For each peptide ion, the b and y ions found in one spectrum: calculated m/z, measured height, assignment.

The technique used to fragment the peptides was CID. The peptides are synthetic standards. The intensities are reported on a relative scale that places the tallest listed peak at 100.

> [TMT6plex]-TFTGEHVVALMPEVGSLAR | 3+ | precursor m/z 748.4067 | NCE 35
301.685 8 y6(2+)
359.240 2 y3
414.732 11 y8(2+)
446.272 2 y4
451.732 33 b6(2+)
478.286 2 b2
501.266 31 b7(2+)
503.294 5 y5
536.795 3 y10(2+)
550.801 42 b8(2+)
572.313 5 y11(2+)
579.334 4 b3
586.319 100 b9(2+)
602.362 5 y6
621.847 4 y12(2+)
636.355 5 b4
642.861 77 b10(2+)
671.382 2 y13(2+)
708.381 41 b11(2+)
731.405 15 y7
739.911 18 y14(2+)
756.908 3 b12(2+)
765.398 12 b5
804.432 4 y15(2+)
821.429 5 b13(2+)
828.457 93 y8
832.943 2 y16(2+)
870.963 5 b14(2+)
883.467 2 y17(2+)
899.474 4 b15(2+)
902.457 3 b6
942.990 4 b16(2+)
957.001 3 y18(2+)
959.498 25 y9
999.532 4 b17(2+)
1001.525 4 b7
1035.051 9 b18(2+)
1072.582 15 y10
1143.619 13 y11
1242.688 12 y12
1284.715 1 b10
1341.756 5 y13
1415.755 1 b11

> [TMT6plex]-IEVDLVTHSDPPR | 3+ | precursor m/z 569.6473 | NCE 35
175.119 2 y1
354.675 1 y6(2+)
369.224 46 y3
405.199 1 y7(2+)
511.275 4 y9(2+)
612.345 3 b9(2+)
669.859 100 b10(2+)
686.392 7 b4
708.342 2 y6
799.476 4 b5
809.390 2 y7
898.545 5 b6
999.592 3 b7

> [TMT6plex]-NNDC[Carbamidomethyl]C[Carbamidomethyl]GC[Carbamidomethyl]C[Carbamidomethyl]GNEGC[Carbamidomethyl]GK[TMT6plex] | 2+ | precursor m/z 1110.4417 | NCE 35
344.213 3 b1
433.297 6 y2
458.256 8 b2
573.283 81 b3
593.328 3 y3
650.349 40 y4
733.314 9 b4
744.289 4 y11(2+)
779.392 14 y5
824.304 2 y12(2+)
881.817 3 y13(2+)
893.344 11 b5
950.366 25 b6
1270.427 16 b8
1327.448 24 b9
1441.491 8 b10
1487.570 14 y11
1570.534 24 b11
1627.556 5 b12
1647.600 100 y12
1762.627 8 y13
1787.586 4 b13
1844.608 2 b14
1876.670 7 y14

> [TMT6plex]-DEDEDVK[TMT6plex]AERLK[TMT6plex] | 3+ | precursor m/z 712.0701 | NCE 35
323.234 3 y3(2+)
345.197 4 b1
376.276 10 y1
423.274 1 y5(2+)
474.240 7 b2
489.360 4 y2
589.267 21 b3
601.903 4 y6(2+)
645.461 8 y3
651.437 100 y7(2+)
680.853 18 b8(2+)
718.309 3 b4
745.375 5 b9(2+)
773.472 34 y9(2+)
774.503 7 y4
823.425 7 b10(2+)
830.985 9 y10(2+)
833.336 37 b5
845.541 3 y5
879.967 3 b11(2+)
895.507 11 y11(2+)
932.405 2 b6
1489.742 1 b9

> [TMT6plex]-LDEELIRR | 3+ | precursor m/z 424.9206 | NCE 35
175.119 14 y1
222.656 1 y3(2+)
279.198 39 y4(2+)
331.220 2 y2
343.719 49 y5(2+)
408.240 100 y6(2+)
444.304 4 y3
458.281 49 b2
465.754 5 y7(2+)
549.821 20 b7(2+)
557.388 5 y4
587.324 24 b3
716.366 19 b4
829.450 3 b5
942.535 1 b6

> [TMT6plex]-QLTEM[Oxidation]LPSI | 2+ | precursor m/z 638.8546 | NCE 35
219.134 2 y2
316.187 48 y3
358.229 1 b1
429.271 5 y4
471.313 2 b2
572.361 6 b3
576.306 4 y5
701.403 4 b4
705.349 2 y6
806.396 1 y7
848.439 9 b5
919.480 2 y8
961.523 100 b6

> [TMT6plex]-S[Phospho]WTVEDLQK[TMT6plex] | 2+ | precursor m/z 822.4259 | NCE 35
376.276 43 y1
397.169 18 b1
504.334 16 y2
583.248 2 b2
617.418 100 y3
624.345 3 y8(2+)
684.296 5 b3
732.445 27 y4
783.364 34 b4
861.488 40 y5
912.407 11 b5
960.556 23 y6
1027.433 42 b6
1061.604 23 y7
1140.518 8 b7
1247.683 39 y8
1268.576 11 b8

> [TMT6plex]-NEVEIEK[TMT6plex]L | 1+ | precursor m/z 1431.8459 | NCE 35
473.256 8 b2
489.360 13 y2
572.324 9 b3
618.402 14 y3
701.367 34 b4
731.486 17 y4
814.451 26 b5
860.529 13 y5
943.493 39 b6
959.597 15 y6
1088.640 9 y7
1300.751 100 b7

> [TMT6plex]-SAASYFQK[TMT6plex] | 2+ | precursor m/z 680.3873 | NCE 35
317.202 39 b1
376.276 63 y1
388.239 58 b2
459.276 74 b3
486.771 8 y6(2+)
504.334 47 y2
522.290 2 y7(2+)
546.308 57 b4
651.403 94 y3
709.372 51 b5
814.466 54 y4
856.440 48 b6
901.498 100 y5
972.535 65 y6
984.499 49 b7
1043.572 55 y7

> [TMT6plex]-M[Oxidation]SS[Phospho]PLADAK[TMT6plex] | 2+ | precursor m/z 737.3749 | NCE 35
376.276 6 y1
377.206 6 b1
447.313 60 y2
464.238 2 b2
562.340 13 y3
631.236 3 b3
633.377 8 y4
728.289 13 b4
841.373 5 b5
843.514 100 y6
912.410 10 b6
1010.512 2 y7
1027.437 27 b7
1097.544 3 y8
1098.474 5 b8

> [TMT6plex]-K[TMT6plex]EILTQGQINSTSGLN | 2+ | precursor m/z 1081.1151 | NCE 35
491.246 1 y5
587.428 6 b1
678.916 22 b8(2+)
692.321 3 y7
716.471 9 b2
735.458 26 b9(2+)
792.480 24 b10(2+)
805.405 4 y8
829.555 14 b3
835.996 25 b11(2+)
886.520 24 b12(2+)
930.036 22 b13(2+)
933.464 1 y9
942.639 28 b4
958.546 61 b14(2+)
990.485 3 y10
1015.088 100 b15(2+)
1043.687 14 b5
1118.544 2 y11
1171.745 19 b6
1219.591 3 y12
1228.767 7 b7
1332.675 1 y13
1356.825 18 b8
1469.909 24 b9
1583.952 8 b10
1670.984 4 b11
1772.032 1 b12

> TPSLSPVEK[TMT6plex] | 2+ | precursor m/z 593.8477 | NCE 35
199.108 3 b2
286.140 2 b3
351.223 14 y4(2+)
376.276 14 y1
394.739 11 y5(2+)
399.224 8 b4
451.281 4 y6(2+)
486.256 33 b5
494.797 2 y7(2+)
505.318 17 y2
543.324 9 y8(2+)
583.309 3 b6
604.387 5 y3
682.377 4 b7
701.440 100 y4
788.472 44 y5
811.420 9 b8
901.556 6 y6
988.588 4 y7

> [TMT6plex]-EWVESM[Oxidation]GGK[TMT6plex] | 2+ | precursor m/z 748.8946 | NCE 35
319.181 1 y4(2+)
359.213 98 b1
376.276 37 y1
433.297 27 y2
476.752 8 y7(2+)
490.319 100 y3
545.292 64 b2
637.354 14 y4
644.361 65 b3
724.386 56 y5
773.403 89 b4
853.429 35 y6
860.435 30 b5
952.497 22 y7
1007.471 16 b6
1064.492 4 b7
1121.513 17 b8
1138.576 46 y8